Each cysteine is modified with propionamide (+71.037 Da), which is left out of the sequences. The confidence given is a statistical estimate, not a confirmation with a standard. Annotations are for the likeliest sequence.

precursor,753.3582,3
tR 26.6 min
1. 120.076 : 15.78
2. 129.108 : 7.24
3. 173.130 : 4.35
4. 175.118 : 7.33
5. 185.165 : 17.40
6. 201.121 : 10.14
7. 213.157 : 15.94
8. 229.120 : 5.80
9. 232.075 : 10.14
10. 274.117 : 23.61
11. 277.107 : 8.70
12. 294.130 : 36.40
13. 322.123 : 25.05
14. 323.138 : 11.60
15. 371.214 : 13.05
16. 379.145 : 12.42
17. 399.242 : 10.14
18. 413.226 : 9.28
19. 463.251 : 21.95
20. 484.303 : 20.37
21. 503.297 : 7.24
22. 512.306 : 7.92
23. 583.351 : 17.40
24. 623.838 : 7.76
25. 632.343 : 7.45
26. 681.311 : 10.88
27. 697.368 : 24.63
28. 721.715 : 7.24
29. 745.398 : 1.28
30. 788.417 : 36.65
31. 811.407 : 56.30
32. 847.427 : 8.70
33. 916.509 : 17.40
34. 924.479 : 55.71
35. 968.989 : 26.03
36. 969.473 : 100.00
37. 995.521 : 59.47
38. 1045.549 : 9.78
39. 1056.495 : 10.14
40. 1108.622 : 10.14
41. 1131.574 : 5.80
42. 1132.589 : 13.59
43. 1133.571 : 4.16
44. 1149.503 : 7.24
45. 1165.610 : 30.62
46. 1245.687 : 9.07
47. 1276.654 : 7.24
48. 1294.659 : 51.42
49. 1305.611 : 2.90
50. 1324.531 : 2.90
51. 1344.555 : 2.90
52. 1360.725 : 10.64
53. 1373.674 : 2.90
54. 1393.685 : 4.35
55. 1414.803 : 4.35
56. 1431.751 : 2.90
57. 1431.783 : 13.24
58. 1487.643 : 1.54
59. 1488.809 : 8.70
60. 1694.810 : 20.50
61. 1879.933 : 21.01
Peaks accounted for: 175.118 = y1, 503.297 = y4, 632.343 = y5, 788.417 = y7, 916.509 = y8, 1045.549 = y9, 1132.589 = y10, 1245.687 = y11, 1360.725 = y12, 1431.751 = y13, 847.427 = y15(2+), 1879.933 = y16, 968.989 = y17(2+), 322.123 = b2, 379.145 = b3, 1324.531 = b11-18, 294.130 = a2
Top candidate: FCGWFDADLSEKGVEEAKR
How sure: high
Could also be: none close
Molecular formula: C100H148N26O32S
Theoretical neutral mass: 2257.0474 Da
Precursor mass error: +2.4 ppm
Matched intensity: 26%
Cleavages seen: 13 of 18
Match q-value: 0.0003
Source protein: Phosphoglycerate mutase (pgam2, A0A8P4GI10)
Location: 23-41
Measured neutral mass: 2257.053 Da
Order not shown by the fragments: F1-C2, F5-D6, G13-V14, E16-K18

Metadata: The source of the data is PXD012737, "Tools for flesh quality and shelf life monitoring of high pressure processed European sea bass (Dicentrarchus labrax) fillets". Origin (species): Dicentrarchus labrax. Conditions of this sample: run type: pooled QC. Proteins were digested with trypsin. The instrument used was TripleTOF 5600.